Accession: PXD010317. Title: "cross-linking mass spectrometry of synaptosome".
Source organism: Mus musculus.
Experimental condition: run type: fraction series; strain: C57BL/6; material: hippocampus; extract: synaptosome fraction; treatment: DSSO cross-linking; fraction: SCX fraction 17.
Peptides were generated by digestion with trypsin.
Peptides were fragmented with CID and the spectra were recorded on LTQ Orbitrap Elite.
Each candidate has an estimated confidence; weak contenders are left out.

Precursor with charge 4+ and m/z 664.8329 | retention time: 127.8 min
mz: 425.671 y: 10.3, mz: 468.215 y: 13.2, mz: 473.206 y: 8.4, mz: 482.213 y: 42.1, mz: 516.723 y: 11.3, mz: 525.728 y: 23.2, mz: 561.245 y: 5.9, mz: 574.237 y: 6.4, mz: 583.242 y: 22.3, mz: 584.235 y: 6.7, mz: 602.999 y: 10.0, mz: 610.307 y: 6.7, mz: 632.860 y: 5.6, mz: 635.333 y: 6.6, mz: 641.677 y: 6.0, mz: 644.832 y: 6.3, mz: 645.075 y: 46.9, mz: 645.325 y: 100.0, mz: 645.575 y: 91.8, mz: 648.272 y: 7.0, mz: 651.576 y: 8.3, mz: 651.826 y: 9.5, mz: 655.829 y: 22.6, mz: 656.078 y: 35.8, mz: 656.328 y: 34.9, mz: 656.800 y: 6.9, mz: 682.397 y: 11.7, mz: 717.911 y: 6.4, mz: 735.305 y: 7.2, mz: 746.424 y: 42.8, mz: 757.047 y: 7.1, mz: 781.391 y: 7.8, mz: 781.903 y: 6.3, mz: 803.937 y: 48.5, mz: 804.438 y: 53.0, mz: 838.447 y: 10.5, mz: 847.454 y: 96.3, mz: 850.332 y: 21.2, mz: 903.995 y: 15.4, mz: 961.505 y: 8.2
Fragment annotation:
  632.86 y10++
  682.40 y11++ +V
  717.91 y12++ +A
  746.42 y13++ +G
  803.94 y14++ +D
  847.45 y15++ +S
  904.00 y16++ +L
  603.00 y16+++
  961.51 y17++ +D
  781.39 y21+++
  561.25 b5
  648.27 b6 +S
  735.31 b7 +S
  850.33 b8 +D
  425.67 b8++
  482.21 b9++ +L
  525.73 b10++ +S
  583.24 b11++ +D
  838.45 y15-H2O++
  473.21 b9-H2O++
  516.72 b10-H2O++
  574.24 b11-H2O++
  804.44 y14++ M+1
Peptide: ARSMDSSDLSDGAVTLQEYLELKK
Confidence in the match: 90%
Alternative assignments: none close
Modifications: none | Theoretical neutral mass: 2655.3062 Da | Explained intensity: 54% | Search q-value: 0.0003 | Protein: ARF GTPase-activating protein GIT1 (Git1, Q68FF6) | Precursor neutral mass: 2655.302 Da | Order not fixed by the main ion series: A1-S3, M4-D5, T15-K24